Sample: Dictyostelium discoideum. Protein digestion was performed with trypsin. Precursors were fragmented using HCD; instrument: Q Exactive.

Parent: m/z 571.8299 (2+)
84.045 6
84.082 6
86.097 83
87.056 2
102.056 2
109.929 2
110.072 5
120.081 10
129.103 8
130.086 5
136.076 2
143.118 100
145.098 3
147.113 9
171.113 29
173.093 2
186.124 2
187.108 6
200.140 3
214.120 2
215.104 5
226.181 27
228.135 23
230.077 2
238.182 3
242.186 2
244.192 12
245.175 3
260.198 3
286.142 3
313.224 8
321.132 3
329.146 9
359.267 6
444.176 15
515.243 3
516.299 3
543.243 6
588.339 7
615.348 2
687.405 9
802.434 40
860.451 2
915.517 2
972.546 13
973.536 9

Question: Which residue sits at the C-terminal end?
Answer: Lysine, symbol K.

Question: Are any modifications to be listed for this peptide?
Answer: None.

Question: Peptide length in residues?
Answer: Its length is 11 residues.

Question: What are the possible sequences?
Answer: GLGIDVNDVIK
Assignment confidence: 0.99
Runners-up: none found

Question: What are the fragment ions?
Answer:
84.08,immonium K-NH3
86.10,immonium L/I
87.06,immonium N
129.10,y_1-H2O
130.09,y_1-NH3
143.12,a_2
147.11,y_1
171.11,b_2
186.12,internal VN-CO
187.11,internal DV-CO
200.14,a_3
214.12,internal VN
215.10,internal DV
228.14,b_3
230.08,internal ND
242.19,y_2-H2O
260.20,y_2
286.14,internal GID
329.15,internal DVN
359.27,y_3
444.18,internal DVND
588.34,y_5
687.41,y_6
802.43,y_7
915.52,y_8
972.55,y_9